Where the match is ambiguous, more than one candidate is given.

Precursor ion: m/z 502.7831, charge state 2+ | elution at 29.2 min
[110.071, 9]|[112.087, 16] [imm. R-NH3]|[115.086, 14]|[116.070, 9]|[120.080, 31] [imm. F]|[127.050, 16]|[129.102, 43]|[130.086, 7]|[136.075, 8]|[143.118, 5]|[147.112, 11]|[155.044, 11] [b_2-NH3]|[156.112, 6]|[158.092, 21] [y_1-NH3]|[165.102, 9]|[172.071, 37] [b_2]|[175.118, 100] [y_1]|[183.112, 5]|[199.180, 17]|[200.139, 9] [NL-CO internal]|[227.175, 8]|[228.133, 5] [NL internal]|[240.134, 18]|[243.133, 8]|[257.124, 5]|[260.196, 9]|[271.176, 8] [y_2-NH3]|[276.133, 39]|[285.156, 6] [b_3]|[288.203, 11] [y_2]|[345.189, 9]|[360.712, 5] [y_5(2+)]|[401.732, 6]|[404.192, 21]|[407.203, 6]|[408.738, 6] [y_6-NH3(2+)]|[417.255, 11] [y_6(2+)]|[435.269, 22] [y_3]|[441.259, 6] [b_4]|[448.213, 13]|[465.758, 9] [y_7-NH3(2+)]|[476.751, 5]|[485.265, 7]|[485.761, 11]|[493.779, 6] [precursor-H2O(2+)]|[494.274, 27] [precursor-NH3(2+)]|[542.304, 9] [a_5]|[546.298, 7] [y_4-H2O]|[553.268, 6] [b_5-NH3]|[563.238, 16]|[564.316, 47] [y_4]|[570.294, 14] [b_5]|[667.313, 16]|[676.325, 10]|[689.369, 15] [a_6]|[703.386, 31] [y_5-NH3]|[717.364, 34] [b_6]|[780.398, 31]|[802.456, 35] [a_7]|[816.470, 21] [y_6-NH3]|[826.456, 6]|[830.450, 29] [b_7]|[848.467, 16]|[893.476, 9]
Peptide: GNLREFLR
Probability correct: 99%
Modifications: none | Molecular formula: C44H73N15O12 | Precursor mass error: -4.6 ppm | Bonds covered: 6 of 7 | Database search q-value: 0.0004 | Order taken from the database: G1-N2

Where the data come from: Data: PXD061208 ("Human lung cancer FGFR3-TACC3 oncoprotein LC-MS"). Organism: Homo sapiens. Sample details: strain: A549; material: cell lysate immunoprecipitate; genotype: FGFR3 overexpression; extract: anti-FLAG immunoprecipitation. Proteolysis was carried out with trypsin. Note that the data were acquired on Orbitrap Exploris 480 with HCD fragmentation.